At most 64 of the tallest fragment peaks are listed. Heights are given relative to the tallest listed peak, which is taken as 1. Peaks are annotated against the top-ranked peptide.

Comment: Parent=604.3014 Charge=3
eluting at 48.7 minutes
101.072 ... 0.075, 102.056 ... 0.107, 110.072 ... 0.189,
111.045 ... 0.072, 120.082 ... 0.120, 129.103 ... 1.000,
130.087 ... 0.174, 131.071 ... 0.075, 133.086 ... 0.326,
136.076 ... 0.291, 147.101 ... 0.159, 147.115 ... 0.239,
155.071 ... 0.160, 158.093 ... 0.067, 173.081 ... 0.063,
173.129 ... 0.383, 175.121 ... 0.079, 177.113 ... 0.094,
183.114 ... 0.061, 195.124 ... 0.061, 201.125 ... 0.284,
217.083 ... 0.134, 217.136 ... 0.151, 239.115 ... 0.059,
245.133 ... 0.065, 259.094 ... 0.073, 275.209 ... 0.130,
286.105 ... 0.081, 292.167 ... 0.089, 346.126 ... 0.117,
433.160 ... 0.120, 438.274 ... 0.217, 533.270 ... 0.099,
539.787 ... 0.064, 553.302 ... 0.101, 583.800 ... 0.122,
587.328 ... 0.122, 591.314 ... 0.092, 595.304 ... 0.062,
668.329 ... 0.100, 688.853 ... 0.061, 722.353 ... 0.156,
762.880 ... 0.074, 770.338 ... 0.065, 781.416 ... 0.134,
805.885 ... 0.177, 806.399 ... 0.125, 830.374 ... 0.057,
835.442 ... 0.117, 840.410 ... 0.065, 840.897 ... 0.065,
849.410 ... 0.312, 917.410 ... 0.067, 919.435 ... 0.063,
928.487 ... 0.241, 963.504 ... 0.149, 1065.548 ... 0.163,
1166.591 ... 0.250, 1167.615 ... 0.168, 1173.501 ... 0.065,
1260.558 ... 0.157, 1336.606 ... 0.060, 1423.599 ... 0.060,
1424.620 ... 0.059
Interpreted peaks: y1 (147.115), y2 (275.209), y3 (438.274), y4 (553.302), y5 (668.329), y6 (781.416), y7 (928.487), y8 (1065.548), y8²⁺ (533.270), y9 (1166.591), y9²⁺ (583.800), y14²⁺ (849.410), b2 (201.125), y1-H2O (129.103), y1-NH3 (130.087), y11-H2O²⁺ (688.853), y14-H2O²⁺ (840.410), y14-NH3²⁺ (840.897), b2-H2O (183.114), a2 (173.129), int(SE) (217.083), int(TH) (239.115), int(EE) (259.094), int(YK) (292.167), int(SEE) (346.126), int(SSEE) (433.160), Imm-E (102.056), Imm-H (110.072), Imm-F (120.082), Imm-Y (136.076)
Likeliest peptide: ISSEEVTHFIDDYKK
Confidence: 0.99
Modifications: none
Formula: C81H123N19O28
Explained intensity: 61%
Cleavages seen: 11 of 14
Protein's organism: Saccharomyces cerevisiae
Measured neutral mass: 1809.882 Da
Order not fixed by the main ion series: S3-V6
Probable second peptide in the scan: MLQLMSETVR (2+), giving y1 (175.121), b2 (245.133), y5 (591.314), y6 (722.353), y7 (835.442), y8 (963.504)

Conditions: The sample was obtained from Saccharomyces cerevisiae. Percoll-gradient purified mitochondria from YPGlyA-grown cells, guanidine lysis, acetone precipitation, tryptic digestion; Evosep One with Orbitrap Exploris 480, DDA positive mode; searches include phosphoadenosine (HKSTY) and phosphorylation variable modifications. The sample: material: mitochondria; genotype: fmp40 deletion; method: Orbitrap Exploris 480, DDA positive mode. Enzymatic digestion was performed using trypsin. Which fragmentation method? HCD.